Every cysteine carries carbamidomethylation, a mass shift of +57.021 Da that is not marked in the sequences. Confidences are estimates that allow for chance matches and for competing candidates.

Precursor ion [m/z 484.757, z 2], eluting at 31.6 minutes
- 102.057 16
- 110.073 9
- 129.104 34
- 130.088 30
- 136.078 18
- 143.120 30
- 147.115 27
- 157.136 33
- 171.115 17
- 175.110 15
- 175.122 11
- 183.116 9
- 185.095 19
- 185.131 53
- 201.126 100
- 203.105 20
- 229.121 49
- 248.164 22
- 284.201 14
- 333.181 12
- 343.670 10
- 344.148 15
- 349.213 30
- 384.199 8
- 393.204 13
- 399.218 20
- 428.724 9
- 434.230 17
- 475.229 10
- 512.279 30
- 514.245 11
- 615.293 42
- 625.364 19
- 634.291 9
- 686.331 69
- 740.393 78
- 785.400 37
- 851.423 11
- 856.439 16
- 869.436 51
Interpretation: VEDIYTTK
Conf.: firm, 99%
Monoisotopic mass: 967.4862 Da
Explained intensity: 56%
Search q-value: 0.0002
Protein match: Protein translocase subunit SecA (secA, A0AAW9JZ44)
Residues: 692-699
Precursor neutral mass: 967.499 Da
Peak annotations: 102.057 imm. E, 129.104 y1-H2O, 130.088 y1-NH3, 136.078 imm. Y, 147.115 y1, 175.110 internal TT-CO, 185.095 internal TT-H2O, 201.126 a2, 203.105 internal TT, 229.121 b2, 248.164 y2, 344.148 b3, 349.213 y3, 512.279 y4, 625.364 y5, 740.393 y6, 851.423 y7-H2O, 869.436 y7

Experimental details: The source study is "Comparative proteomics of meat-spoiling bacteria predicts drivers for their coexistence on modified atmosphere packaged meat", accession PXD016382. The sample: material: bacterial cells; medium: meat simulation medium; time: exponential growth phase. Protein cleavage by trypsin. The fragmentation method was HCD, and the measurements were made on Q Exactive HF-X.